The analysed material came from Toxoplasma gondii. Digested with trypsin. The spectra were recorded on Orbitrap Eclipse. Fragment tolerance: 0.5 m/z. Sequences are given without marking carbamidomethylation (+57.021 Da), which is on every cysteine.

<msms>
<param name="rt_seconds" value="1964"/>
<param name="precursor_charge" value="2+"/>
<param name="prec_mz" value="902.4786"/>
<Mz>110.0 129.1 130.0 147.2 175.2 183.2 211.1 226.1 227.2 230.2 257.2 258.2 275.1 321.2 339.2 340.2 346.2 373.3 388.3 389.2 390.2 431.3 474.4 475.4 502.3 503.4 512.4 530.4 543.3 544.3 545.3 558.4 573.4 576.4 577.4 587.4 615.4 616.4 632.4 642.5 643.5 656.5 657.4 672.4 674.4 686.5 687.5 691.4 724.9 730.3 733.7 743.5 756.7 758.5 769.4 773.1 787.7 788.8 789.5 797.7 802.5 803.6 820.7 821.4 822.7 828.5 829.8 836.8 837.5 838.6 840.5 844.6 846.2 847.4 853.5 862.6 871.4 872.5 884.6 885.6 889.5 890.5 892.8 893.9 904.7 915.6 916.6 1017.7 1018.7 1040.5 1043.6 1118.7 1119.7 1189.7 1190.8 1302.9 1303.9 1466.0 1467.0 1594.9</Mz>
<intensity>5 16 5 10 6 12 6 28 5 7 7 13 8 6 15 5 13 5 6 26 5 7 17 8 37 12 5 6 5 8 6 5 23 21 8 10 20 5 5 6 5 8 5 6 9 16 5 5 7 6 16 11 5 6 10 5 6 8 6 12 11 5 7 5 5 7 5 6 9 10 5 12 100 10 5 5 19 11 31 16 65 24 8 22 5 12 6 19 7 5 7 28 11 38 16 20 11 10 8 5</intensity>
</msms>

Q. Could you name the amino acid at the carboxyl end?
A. Residue: lysine (K).

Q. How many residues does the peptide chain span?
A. Its length is 16 residues.

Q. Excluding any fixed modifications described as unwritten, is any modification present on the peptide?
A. No modification to report.

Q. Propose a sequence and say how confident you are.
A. IPQYLATKPTDTEAQK
Chance of being right: 99%

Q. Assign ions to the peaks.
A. 147.2 (y1), 183.2 (a2), 211.1 (b2), 257.2 (y2-H2O), 258.2 (y2-NH3), 275.1 (y2), 321.2 (b3-H2O), 339.2 (b3), 346.2 (y3), 474.4 (a4), 502.3 (b4), 503.4 (b4 isotope), 558.4 (y5-H2O), 576.4 (y5), 577.4 (y5 isotope), 587.4 (a5), 615.4 (b5), 616.4 (b5 isotope), 674.4 (y6-NH3), 686.5 (b6), 687.5 (b6 isotope), 691.4 (y6), 733.7 (y13 2+), 769.4 (b7-H2O), 787.7 (b7), 797.7 (y14 2+), 846.2 (y15 2+), 889.5 (y8), 890.5 (y8 isotope), 893.9 (parent-H2O 2+), 915.6 (b8), 916.6 (b8 isotope), 1017.7 (y9), 1018.7 (y9 isotope), 1118.7 (y10), 1119.7 (y10 isotope), 1189.7 (y11), 1190.8 (y11 isotope), 1302.9 (y12), 1303.9 (y12 isotope), 1466.0 (y13), 1467.0 (y13 isotope)

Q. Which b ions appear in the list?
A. b2, b3, b4, b5, b6, b7 and b8.

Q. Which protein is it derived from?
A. Malic enzyme (TGME49_286440, A0A125YY60), residues 260 to 275.